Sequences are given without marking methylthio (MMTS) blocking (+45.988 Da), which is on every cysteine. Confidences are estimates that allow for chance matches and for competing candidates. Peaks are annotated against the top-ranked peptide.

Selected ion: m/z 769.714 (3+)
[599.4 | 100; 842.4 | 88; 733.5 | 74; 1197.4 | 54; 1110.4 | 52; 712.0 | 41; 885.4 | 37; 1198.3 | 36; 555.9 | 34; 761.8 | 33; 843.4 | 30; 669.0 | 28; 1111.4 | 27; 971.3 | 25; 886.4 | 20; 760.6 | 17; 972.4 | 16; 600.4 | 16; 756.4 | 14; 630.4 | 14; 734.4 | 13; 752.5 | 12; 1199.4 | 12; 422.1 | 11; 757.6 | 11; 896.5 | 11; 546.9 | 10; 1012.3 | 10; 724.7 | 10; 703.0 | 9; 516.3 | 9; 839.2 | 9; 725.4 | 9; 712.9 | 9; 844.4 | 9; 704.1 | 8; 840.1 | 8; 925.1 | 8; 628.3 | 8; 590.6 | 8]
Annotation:
ion	m/z
y4	516.3
y5	630.4
y7	842.4
y8	971.3
y10	1197.4
y10++	599.4
y12++	712.0
b5	628.3
b6	756.4
b7	885.4
b9	1110.4
b9++	555.9
b11++	669.0
b12++	733.5
b14++	839.2
b15++	896.5
b9-H2O++	546.9
y7 M+1	843.4
b7 M+1	886.4
y8 M+1	972.4
b9 M+1	1111.4
y10 M+1	1198.3
Likeliest peptide: KKEEIQEPQPEEPDNPLMR
P(correct): 90%
Close rivals: none
Modified residues: none; Monoisotopic mass: 2306.1213 Da; Share of listed intensity explained: 78%; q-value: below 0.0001; Protein: Complexin (BEMITA_LOCUS13787, A0A9P0ANU6); Location: 234-252; Protein's organism: Bemisia tabaci; Measured neutral mass: 2306.120 Da

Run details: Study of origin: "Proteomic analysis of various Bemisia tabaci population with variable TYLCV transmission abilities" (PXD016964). The sample was taken from Bemisia tabaci. Sample conditions: material: whole adult insects; medium: cotton seedlings. The digestion used trypsin. The spectra were recorded on LTQ Orbitrap Velos. The fragment scans are low resolution (about ±0.5 m/z).